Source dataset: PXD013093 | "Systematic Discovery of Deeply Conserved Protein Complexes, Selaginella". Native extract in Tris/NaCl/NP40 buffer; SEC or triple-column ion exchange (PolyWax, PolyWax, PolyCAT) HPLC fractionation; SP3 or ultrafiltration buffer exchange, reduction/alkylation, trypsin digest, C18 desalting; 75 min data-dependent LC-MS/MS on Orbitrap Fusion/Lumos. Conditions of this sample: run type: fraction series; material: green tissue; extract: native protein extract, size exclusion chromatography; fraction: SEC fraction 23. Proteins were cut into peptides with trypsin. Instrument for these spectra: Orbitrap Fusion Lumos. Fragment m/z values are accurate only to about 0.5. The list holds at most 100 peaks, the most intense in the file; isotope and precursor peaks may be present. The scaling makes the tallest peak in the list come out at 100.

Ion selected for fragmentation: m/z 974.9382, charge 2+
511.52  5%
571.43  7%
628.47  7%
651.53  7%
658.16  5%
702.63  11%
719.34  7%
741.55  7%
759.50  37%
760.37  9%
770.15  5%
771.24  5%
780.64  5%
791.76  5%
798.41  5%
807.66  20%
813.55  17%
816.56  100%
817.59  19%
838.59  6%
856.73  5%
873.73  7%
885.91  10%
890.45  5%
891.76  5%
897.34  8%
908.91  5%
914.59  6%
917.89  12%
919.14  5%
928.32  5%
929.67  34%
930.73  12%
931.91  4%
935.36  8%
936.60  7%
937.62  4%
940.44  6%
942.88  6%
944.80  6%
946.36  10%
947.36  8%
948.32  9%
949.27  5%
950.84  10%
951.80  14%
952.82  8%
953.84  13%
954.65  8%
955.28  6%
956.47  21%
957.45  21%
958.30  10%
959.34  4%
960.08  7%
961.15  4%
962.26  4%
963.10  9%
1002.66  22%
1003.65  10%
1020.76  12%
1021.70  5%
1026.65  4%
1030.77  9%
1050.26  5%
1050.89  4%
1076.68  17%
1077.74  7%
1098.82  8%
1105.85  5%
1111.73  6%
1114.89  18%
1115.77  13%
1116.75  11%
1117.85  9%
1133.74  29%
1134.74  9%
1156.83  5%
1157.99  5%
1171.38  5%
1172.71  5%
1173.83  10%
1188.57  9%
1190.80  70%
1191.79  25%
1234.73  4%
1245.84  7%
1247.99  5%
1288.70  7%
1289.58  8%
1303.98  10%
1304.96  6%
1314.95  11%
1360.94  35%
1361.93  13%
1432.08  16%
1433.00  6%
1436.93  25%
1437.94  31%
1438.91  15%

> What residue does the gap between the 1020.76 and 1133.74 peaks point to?
With a residue mass of 113.08, leucine or isoleucine (L/I) matches the gap of 112.98.

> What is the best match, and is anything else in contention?
EMEQAGINFIGGPEDADR - 0.99

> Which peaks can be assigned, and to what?
- y8, 816.56
- y11, 1190.80
- y7 or b7, 759.50
- y13, 1360.94
- y9, 929.67
- b10, 1133.74
- y11 isotope, 1191.79
- b9-H2O, 1002.66
- y8 isotope, 817.59
- y10, 1076.68
- y13 isotope, 1361.93
- y9 isotope, 930.73
- b9, 1020.76
- y6, 702.63
- y12, 1303.98
- b10 isotope, 1134.74
- b6-H2O, 628.47
- y10 isotope, 1077.74
- b5-H2O, 571.43
- y12 isotope, 1304.96
- b9 isotope, 1021.70

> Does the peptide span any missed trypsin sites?
No site was missed.

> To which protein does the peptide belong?
phosphoglycolate phosphatase (SELMODRAFT_272252, D8T988), residues 177 to 194 (other genes whose proteins hold it: 1).

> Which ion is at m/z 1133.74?
Ion: b10. m/z: 1133.74. Corresponds to the first 10 residues (EMEQAGINFI), charge 1+.